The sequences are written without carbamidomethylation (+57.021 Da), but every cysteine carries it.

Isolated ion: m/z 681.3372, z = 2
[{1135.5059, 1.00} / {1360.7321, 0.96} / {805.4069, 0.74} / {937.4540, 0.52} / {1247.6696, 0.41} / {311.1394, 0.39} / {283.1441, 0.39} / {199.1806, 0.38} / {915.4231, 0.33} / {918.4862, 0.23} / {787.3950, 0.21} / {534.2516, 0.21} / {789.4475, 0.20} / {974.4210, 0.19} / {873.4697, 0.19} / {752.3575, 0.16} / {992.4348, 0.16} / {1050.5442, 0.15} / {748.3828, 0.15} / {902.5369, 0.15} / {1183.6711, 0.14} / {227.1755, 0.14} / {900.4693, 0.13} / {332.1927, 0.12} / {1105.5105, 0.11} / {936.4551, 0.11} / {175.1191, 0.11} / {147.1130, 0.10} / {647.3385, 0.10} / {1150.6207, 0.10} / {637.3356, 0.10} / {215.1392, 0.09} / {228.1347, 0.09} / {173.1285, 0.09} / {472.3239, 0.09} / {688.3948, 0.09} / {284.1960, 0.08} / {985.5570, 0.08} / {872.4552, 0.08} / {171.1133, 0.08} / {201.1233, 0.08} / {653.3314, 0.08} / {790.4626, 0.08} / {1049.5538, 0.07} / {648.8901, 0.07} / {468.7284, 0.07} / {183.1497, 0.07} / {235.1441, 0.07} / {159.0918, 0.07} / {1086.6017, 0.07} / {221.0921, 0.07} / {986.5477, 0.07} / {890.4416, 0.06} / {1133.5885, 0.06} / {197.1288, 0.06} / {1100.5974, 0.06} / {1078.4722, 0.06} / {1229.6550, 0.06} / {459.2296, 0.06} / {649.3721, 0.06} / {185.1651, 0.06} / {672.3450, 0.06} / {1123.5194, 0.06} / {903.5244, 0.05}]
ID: LIGYYDESVFR
Confidence in the match: 0.99
Other contenders: none
Modifications: none
Intensity explained: 21%
Bonds covered: 6 of 10
Species: Sordaria macrospora
Neutral mass: 1360.660 Da
Peptide ends: one end was not made by the enzyme
Matched peaks:
[{1135.5059, 1.00} y(9) / {1360.7321, 0.96} none / {805.4069, 0.74} none / {937.4540, 0.52} none / {1247.6696, 0.41} none / {311.1394, 0.39} none / {283.1441, 0.39} none / {199.1806, 0.38} a(2) / {915.4231, 0.33} y(7) / {918.4862, 0.23} none / {787.3950, 0.21} none / {534.2516, 0.21} none / {789.4475, 0.20} none / {974.4210, 0.19} none / {873.4697, 0.19} none / {752.3575, 0.16} y(6) / {992.4348, 0.16} none / {1050.5442, 0.15} none / {748.3828, 0.15} none / {902.5369, 0.15} none / {1183.6711, 0.14} none / {227.1755, 0.14} b(2) / {900.4693, 0.13} none / {332.1927, 0.12} none / {1105.5105, 0.11} none / {936.4551, 0.11} none / {175.1191, 0.11} y(1) / {147.1130, 0.10} none / {647.3385, 0.10} none / {1150.6207, 0.10} none / {637.3356, 0.10} y(5) / {215.1392, 0.09} none / {228.1347, 0.09} none / {173.1285, 0.09} none / {472.3239, 0.09} none / {688.3948, 0.09} none / {284.1960, 0.08} b(3) / {985.5570, 0.08} none / {872.4552, 0.08} none / {171.1133, 0.08} none / {201.1233, 0.08} none / {653.3314, 0.08} none / {790.4626, 0.08} none / {1049.5538, 0.07} none / {648.8901, 0.07} none / {468.7284, 0.07} none / {183.1497, 0.07} none / {235.1441, 0.07} none / {159.0918, 0.07} none / {1086.6017, 0.07} none / {221.0921, 0.07} none / {986.5477, 0.07} none / {890.4416, 0.06} none / {1133.5885, 0.06} none / {197.1288, 0.06} none / {1100.5974, 0.06} none / {1078.4722, 0.06} none / {1229.6550, 0.06} none / {459.2296, 0.06} none / {649.3721, 0.06} none / {185.1651, 0.06} none / {672.3450, 0.06} none / {1123.5194, 0.06} none / {903.5244, 0.05} none]

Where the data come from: Organism(s): Sordaria macrospora. The sample: material: mycelium; medium: biomalt maize medium (BMM), liquid; time: 3 days growth; extract: anti-TagRFP-T pulldown, in-gel tryptic digest. Digestion was done with trypsin. Instrument | Q Exactive HF. These are deconvoluted peaks, so an ion of higher charge, the precursor included, can appear at its 1+ m/z.